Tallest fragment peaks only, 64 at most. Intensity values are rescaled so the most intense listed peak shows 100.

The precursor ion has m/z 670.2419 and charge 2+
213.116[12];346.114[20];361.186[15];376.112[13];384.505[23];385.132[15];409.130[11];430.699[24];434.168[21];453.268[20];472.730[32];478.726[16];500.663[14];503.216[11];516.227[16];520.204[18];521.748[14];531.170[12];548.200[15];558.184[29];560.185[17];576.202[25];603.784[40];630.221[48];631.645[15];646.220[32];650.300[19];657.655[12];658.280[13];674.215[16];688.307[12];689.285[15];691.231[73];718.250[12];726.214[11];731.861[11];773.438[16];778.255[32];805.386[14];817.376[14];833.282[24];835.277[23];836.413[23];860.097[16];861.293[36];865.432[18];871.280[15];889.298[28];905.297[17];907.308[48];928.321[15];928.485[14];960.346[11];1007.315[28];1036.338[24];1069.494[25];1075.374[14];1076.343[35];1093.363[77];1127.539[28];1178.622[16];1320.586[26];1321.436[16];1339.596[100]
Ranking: {"MEDEADSEEGLD": 0.99}
Mods: none | Mass error: -5.7 ppm | Explained intensity: 25% | Bond coverage: 7 of 11 | Precursor neutral mass: 1338.469 Da | Order not fixed by the main ion series: M1-D3, E4-A5, L11-D12
Peaks accounted for: 376.112 -> b3; 548.200 -> a5; 558.184 -> b5-18; 576.202 -> b5; 691.231 -> b6; 778.255 -> b7; 889.298 -> b8-18; 907.308 -> b8; 1036.338 -> b9; 1093.363 -> b10

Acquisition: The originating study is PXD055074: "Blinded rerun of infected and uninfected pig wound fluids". In terms of species, the sample is from Sus scrofa domesticus. Sample conditions: material: wound fluid from dressing; time: 24 hours post infection (day 1); extract: endogenous peptides (30 kDa filtrate). The protease here was trypsin. The instrument used was timsTOF HT.